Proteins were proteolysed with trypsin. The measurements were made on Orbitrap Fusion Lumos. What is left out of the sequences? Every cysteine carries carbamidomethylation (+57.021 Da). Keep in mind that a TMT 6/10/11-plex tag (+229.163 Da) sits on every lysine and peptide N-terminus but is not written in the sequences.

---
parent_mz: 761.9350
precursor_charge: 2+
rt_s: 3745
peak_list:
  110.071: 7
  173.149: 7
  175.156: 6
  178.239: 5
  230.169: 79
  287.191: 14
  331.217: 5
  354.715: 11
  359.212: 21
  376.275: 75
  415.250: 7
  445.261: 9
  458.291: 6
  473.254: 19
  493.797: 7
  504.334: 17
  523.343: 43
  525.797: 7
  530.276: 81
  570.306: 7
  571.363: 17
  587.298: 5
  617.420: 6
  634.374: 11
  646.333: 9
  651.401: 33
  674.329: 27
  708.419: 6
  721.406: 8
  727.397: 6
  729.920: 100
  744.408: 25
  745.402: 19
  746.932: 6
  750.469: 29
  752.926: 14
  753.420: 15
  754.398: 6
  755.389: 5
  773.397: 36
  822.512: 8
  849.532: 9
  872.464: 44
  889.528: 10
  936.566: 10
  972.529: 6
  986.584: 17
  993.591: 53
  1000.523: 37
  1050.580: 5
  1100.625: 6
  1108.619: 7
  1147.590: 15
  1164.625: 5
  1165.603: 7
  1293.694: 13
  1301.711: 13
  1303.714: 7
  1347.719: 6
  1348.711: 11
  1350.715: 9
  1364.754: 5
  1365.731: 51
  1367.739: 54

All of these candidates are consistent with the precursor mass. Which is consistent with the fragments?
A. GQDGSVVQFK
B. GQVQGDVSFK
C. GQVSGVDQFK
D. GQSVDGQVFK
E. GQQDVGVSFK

It is A, GQDGSVVQFK.

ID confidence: 0.99
Matched peaks: 530.276 b3; 230.169 cleaved tag; 376.275 y1; 993.591 y7; 872.464 b7; 523.343 y2; 1000.523 b8; 773.397 b6; 651.401 y3; 750.469 y4; 674.329 b5; 745.402 a6; 753.420 precursor-NH3²⁺; 1147.590 b9; 287.191 b1; 752.926 precursor-H2O²⁺; 634.374 y3-NH3; 936.566 y6; 646.333 a5; 849.532 y5; 1108.619 y8; 415.250 b2; 972.529 a8; 755.389 b6-H2O; 587.298 b4